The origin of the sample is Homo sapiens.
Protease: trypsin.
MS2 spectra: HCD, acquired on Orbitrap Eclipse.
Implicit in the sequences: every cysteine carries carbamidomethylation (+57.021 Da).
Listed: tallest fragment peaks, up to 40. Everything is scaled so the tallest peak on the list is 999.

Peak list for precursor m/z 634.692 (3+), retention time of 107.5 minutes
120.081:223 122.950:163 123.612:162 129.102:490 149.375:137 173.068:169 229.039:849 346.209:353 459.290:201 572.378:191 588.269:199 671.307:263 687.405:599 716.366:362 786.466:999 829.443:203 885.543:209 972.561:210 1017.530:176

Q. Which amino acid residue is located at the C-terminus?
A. Lysine (K)

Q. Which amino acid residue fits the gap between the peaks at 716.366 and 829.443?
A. The two peaks differ by 113.077; this matches leucine or isoleucine (L/I), residue mass 113.084.

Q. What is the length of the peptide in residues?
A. 18 residues.

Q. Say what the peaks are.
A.
346.21  y(4)
459.29  y(5) +I
572.38  y(6) +L
687.41  y(7) +D
786.47  y(8) +V
885.54  y(9) +V
972.56  y(10) +S
716.37  b(6)
829.44  b(7) +L
1017.53  b(9) +TS
129.10  y(1)-18
588.27  internal-PN[Deamidated]DFL
120.08  imm. F

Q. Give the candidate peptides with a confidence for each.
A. KLPN[Deamidated]DFLTSVVDLIGAAK, probability 0.90

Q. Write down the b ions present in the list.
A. b6, b7 and b9.

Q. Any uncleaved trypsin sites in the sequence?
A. The number of missed sites is 1: after K1.

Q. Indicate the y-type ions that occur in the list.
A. y4, y5, y6, y7, y8, y9 and y10.

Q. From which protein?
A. Connector enhancer of kinase suppressor of ras 2 (CNKSR2, Q8WXI2), residues 119 to 136.